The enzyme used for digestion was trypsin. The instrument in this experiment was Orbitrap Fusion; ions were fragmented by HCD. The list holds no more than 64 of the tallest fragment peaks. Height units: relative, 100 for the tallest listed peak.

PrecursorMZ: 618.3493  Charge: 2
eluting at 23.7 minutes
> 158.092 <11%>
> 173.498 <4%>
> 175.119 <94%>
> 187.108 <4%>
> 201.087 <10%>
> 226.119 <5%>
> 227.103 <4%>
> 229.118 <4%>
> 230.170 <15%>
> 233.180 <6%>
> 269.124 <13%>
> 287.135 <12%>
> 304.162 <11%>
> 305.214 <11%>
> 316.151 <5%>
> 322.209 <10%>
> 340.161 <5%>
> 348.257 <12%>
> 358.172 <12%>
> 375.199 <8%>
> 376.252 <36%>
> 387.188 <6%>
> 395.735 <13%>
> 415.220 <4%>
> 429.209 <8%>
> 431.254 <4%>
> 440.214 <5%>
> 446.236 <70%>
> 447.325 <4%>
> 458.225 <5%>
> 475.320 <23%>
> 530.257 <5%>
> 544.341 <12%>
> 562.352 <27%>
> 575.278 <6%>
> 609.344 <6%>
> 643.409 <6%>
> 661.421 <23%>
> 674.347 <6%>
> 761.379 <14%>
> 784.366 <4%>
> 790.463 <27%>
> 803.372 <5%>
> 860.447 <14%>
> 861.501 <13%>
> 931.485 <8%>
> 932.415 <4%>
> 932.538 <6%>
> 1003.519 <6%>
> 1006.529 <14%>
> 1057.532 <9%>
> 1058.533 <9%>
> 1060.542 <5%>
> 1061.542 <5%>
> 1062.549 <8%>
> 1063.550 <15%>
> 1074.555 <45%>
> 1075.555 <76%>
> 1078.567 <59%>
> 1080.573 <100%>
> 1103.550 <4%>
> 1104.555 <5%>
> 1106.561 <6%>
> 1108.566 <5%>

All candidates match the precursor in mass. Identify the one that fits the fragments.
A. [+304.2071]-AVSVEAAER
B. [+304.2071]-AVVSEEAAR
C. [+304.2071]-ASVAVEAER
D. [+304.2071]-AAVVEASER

Option A, [+304.2071]-AVSVEAAER. b and y ions matched in the spectrum: 15 for A, 9 for B, 9 for C and 5 for D.

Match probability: 99%
Peak assignments:
- 158.092: y1-17
- 175.119: y1
- 187.108: int. VS
- 201.087: int. EA
- 229.118: int. VE
- 287.135: y2-17
- 304.162: y2
- 305.214: tag ion
- 316.151: int. SVE
- 348.257: a1
- 358.172: y3-17
- 375.199: y3
- 376.252: b1
- 387.188: int. SVEA
- 415.220: int. VSVE
- 429.209: y4-17
- 446.236: y4
- 447.325: a2
- 475.320: b2
- 544.341: b3-18
- 562.352: b3
- 575.278: y5
- 609.344: parent-18(2+)
- 643.409: b4-18
- 661.421: b4
- 674.347: y6
- 761.379: y7
- 790.463: b5
- 860.447: y8
- 861.501: b6
- 932.538: b7